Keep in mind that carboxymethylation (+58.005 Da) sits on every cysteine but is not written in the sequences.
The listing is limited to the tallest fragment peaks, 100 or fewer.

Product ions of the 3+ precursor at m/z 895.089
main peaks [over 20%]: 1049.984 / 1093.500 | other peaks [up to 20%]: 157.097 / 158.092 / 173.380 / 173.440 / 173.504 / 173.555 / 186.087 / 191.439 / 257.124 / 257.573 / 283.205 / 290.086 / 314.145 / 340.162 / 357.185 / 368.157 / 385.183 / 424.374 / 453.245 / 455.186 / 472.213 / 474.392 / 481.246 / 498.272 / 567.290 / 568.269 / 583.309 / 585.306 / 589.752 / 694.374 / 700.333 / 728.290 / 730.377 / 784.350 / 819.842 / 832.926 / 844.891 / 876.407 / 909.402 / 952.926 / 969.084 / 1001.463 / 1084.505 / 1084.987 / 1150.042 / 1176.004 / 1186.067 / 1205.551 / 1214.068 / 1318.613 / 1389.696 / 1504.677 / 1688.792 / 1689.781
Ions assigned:
1205.551: y10
1318.613: y11
1504.677: y13
1688.792: y15
844.891: y15^2
909.402: y16^2
952.926: y17^2
1001.463: y18^2
1093.500: y20^2
1150.042: y21^2
1214.068: y23^2
186.087: b2
257.124: b3
314.145: b4
385.183: b5
498.272: b6
585.306: b7
1049.984: b21^2
1084.505: y20-18^2
1084.987: y20-17^2
368.157: b5-17
481.246: b6-17
567.290: b7-18
568.269: b7-17
158.092: a2
357.185: a5
Suggested sequence: NAAGAISPPSEPSDAITCKDDIEAPR
Estimated confidence: near certain
Could also be: none close
Modified residues: only the fixed ones; Calculated monoisotopic mass: 2682.2443 Da; Explained intensity: 71%; Cleavages seen: 14 of 25; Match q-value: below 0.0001; Residues whose order the peaks leave open: N1-A2, P12-S13, D14-A15, T17-D21, I22-R26

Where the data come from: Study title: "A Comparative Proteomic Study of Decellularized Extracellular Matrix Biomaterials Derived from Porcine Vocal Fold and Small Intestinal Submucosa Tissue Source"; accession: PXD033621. Material from Sus scrofa was analysed. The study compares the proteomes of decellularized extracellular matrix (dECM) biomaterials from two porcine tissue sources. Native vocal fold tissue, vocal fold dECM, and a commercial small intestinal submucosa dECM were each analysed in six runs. Experimental condition: material: vocal fold; treatment: native (not decellularized). The protease used was trypsin. Spectra were acquired on Orbitrap Fusion.